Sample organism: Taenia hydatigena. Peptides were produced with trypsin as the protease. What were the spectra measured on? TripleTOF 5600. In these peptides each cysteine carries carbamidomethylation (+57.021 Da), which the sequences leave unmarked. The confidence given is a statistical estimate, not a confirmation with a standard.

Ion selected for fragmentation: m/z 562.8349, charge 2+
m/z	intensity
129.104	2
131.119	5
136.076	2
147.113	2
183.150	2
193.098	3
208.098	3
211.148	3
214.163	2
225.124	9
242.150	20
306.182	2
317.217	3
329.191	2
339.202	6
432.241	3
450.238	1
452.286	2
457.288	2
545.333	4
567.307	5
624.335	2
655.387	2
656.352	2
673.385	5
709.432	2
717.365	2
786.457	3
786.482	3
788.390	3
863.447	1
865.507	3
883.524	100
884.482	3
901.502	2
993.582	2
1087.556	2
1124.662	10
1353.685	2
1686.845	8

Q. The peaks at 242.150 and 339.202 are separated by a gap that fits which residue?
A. The observed gap, 97.052, agrees with the residue mass of proline (P), 97.053.

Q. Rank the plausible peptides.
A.
* IQPLQIDGLK - 99%

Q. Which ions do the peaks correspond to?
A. y1-H2O at 129.104, y1 at 147.113, b2-NH3 at 225.124, b2 at 242.150, y3 at 317.217, b3 at 339.202, y4 at 432.241, b4 at 452.286, y5 at 545.333, internal PLQIDG at 624.335, y6-H2O at 655.387, y6-NH3 at 656.352, y6 at 673.385, y7 at 786.482, y8-H2O at 865.507, y8 at 883.524, y9-H2O at 993.582, parent at 1124.662

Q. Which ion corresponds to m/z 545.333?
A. m/z 545.333 corresponds to y5, i.e. the last 5 residues (IDGLK), charge 1+.

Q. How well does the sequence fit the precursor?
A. m/z (calc) = 562.8373; error = -4.3 ppm.